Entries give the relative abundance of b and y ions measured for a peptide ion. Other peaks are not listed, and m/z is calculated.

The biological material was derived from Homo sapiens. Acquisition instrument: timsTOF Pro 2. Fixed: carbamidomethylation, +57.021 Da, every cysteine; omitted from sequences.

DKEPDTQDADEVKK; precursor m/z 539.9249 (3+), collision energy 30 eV
345.195 (1000) y6++,
402.709 (605) y7++,
585.251 (471) b5,
618.346 (433) y5,
686.299 (656) b6,
804.410 (408) y7,
929.385 (554) b8,
932.468 (382) y8,
1343.560 (204) b12

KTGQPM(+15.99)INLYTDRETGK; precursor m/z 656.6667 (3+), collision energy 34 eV
305.182 (187) y3,
330.163 (403) b6++,
353.180 (183) y6++,
403.704 (340) y7++,
415.230 (261) b4,
485.235 (295) y8++,
512.283 (261) b5,
541.777 (129) y9++,
632.324 (266) b11++,
655.341 (232) y11++,
659.318 (183) b6,
705.353 (465) y6,
777.385 (1000) y13++,
806.400 (187) y7,
832.409 (394) b14++,
869.925 (394) y15++,
882.933 (220) b15++,
886.445 (353) b8,
911.444 (378) b16++,
920.449 (415) y16++,
969.464 (195) y8,
999.529 (216) b9,
1082.548 (191) y9,
1196.591 (37) y10,
1309.675 (237) y11

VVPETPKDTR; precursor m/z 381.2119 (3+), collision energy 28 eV
276.167 (432) y2,
391.194 (606) y3,
472.246 (720) y8++,
519.289 (258) y4,
616.341 (470) y5,
717.389 (477) y6,
846.432 (1000) y7,
943.484 (167) y8

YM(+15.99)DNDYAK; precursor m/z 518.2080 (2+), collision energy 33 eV
218.150 (1000) y2,
311.106 (646) b2,
381.213 (486) y3,
426.133 (500) b3,
496.240 (681) y4,
610.283 (229) y5,
655.203 (354) b5,
725.310 (583) y6,
872.345 (583) y7

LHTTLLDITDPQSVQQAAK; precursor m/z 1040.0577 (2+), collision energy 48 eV
251.150 (513) b2,
417.246 (1000) y4,
453.246 (272) b4,
545.304 (538) y5,
566.330 (500) b5,
644.373 (297) y6,
679.414 (392) b6,
731.405 (525) y7,
794.441 (335) b7,
907.525 (696) b8,
956.516 (291) y9,
1071.543 (367) y10,
1123.599 (234) b10,
1172.591 (437) y11,
1285.675 (234) y12,
1400.702 (266) y13,
1513.786 (190) y14